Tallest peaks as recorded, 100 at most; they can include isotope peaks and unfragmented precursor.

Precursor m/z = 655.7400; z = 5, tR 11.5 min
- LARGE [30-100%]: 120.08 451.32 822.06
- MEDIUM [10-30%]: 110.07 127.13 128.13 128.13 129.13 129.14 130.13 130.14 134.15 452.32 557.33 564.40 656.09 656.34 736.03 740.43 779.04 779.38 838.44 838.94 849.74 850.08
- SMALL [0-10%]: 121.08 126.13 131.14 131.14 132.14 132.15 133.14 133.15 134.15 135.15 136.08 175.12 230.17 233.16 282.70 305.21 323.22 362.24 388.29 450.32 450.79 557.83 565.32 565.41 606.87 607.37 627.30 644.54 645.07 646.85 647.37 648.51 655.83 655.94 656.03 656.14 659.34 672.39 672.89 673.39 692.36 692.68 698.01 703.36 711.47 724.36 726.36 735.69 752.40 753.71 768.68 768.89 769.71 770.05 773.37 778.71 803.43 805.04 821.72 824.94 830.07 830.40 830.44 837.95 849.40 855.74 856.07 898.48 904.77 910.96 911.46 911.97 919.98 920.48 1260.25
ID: [TMTpro]-LVRPEVDVM[Oxidation]C[Carbamidomethyl]TAFHDNEETFLK[TMTpro] - 98%
Mods: a TMTpro tag on the N-terminus, oxidation on M9, carbamidomethylation on C10 and a TMTpro tag on K22
Bonds covered: 10 of 21
From protein: Albumin (ALB, P02768)
Position in protein: 139-160
Species: Homo sapiens
Fragment annotation: 110.07 [imm H], 120.08 [imm F], 121.08 [imm F isotope], 126.13 [reporter], 127.13 [reporter], 128.13 [reporter], 128.13 [reporter], 129.13 [reporter], 129.14 [reporter], 130.13 [reporter], 130.14 [reporter], 131.14 [reporter], 131.14 [reporter], 132.14 [reporter], 132.15 [reporter], 133.14 [reporter], 133.15 [reporter], 134.15 [reporter], 134.15 [reporter], 135.15 [reporter], 282.70 [y2++], 305.21 [intact tag], 451.32 [y1+], 452.32 [y1+ isotope], 557.33 [b7++], 557.83 [b7++ isotope], 564.40 [y2+], 565.41 [y2+ isotope], 606.87 [b8++], 607.37 [b8++ isotope], 659.34 [b14+++], 711.47 [y3+], 735.69 [b16+++], 736.03 [b16+++ isotope], 778.71 [b17+++], 779.04 [b17+++ isotope], 779.38 [b17+++ 2nd isotope], 821.72 [b18+++], 910.96 [b13-H2O++], 919.98 [b13++], 920.48 [b13++ isotope]

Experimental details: Species sampled: Homo sapiens. Sample details: run type: fraction series; material: spinal cord tissue; extract: high-pH reversed-phase peptide fraction; fraction: 87. Proteins were digested with trypsin. Fragment spectra were generated by HCD and measured on Orbitrap Astral.